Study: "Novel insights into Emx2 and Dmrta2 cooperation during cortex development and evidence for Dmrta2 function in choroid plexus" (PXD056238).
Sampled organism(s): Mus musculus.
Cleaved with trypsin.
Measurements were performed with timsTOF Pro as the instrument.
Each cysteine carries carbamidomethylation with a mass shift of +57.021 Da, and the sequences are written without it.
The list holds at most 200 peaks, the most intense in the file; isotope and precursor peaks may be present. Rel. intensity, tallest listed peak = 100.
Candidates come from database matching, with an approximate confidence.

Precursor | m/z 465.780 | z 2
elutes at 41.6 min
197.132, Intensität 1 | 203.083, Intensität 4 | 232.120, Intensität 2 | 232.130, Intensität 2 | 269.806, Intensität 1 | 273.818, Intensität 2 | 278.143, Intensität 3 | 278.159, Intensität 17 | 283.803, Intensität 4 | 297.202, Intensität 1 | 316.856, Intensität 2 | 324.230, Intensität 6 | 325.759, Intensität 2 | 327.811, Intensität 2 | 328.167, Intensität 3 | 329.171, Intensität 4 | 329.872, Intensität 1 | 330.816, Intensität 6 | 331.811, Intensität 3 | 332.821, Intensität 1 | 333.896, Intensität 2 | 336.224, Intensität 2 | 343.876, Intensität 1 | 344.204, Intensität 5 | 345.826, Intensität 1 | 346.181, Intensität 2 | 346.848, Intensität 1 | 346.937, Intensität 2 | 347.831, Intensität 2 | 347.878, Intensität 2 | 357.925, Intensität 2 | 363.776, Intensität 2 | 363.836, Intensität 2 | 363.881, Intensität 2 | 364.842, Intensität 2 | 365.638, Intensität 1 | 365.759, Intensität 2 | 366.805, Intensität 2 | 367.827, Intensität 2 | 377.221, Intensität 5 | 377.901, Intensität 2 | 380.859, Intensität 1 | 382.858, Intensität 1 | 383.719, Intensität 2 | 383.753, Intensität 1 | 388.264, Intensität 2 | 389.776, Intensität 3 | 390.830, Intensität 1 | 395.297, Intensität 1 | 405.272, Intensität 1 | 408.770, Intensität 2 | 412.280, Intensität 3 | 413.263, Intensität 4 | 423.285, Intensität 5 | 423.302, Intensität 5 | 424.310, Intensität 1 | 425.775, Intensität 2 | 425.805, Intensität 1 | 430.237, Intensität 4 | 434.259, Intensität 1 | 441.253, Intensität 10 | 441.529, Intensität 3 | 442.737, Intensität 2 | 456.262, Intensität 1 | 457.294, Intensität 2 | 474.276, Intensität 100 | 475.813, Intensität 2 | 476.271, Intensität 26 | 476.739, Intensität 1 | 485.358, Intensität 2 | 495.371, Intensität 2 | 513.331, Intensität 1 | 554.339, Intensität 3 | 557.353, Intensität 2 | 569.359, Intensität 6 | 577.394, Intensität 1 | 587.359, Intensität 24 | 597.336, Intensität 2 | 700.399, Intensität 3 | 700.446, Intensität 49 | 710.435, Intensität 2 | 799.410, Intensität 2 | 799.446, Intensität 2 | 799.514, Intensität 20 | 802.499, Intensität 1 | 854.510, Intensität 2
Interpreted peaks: 377.221 = y3 +VMK, 474.276 = y4 +P, 587.359 = y5 +L, 700.446 = y6 +L, 799.514 = y7 +V, 344.204 = b3 +MVL, 554.339 = b5 +LP, 456.262 = y4-18, 324.230 = int. LLP, 441.253 = int. LPVM
Call: MVLLPVMK
Reliability: 99%
Mods: none | Elemental formula: C43H79N9O9S2 | Calculated monoisotopic mass: 929.5442 Da | Share of listed intensity explained: 53% | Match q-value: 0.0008 | Protein's organism: Mus musculus | Precursor neutral mass: 929.545 Da | Residues whose order the peaks leave open: V6-K8